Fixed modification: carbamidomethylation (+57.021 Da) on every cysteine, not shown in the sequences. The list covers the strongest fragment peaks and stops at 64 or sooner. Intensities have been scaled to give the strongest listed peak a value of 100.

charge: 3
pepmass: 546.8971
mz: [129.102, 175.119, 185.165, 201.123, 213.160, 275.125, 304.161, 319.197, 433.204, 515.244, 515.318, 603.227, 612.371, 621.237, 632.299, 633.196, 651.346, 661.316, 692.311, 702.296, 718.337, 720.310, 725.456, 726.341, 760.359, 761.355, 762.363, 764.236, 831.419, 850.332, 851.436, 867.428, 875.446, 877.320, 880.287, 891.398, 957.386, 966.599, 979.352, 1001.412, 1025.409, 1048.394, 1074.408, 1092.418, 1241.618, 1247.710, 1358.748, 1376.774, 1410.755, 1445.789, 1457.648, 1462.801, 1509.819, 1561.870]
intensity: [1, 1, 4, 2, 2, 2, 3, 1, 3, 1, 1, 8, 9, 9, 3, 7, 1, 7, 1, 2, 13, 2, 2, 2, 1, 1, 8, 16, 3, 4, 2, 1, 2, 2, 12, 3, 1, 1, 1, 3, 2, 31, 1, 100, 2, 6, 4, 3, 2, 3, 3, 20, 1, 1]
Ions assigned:
m/z 175.119: y1
m/z 304.161: y2
m/z 433.204: y3
m/z 661.316: y5
m/z 762.363: y6
m/z 875.446: y7
m/z 633.196: b5
m/z 764.236: b6
m/z 877.320: b7
m/z 621.237: y10-H2O²⁺
Interpretation: NKHEAMITDLEER with an iron(III) ion in place of three protons (+52.911 Da) (unlocalised)
Confidence: 90%
Measured neutral mass: 1637.669 Da

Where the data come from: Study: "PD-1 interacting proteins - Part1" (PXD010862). The sample under study is from Mus musculus. Recorded for this sample: material: CD4+ effector T cells; extract: Strep-Tactin affinity purification of PD-1 complexes. Enzyme: trypsin. Instrument | Orbitrap Fusion Lumos. Note that fragments of known charge are reported as if singly charged.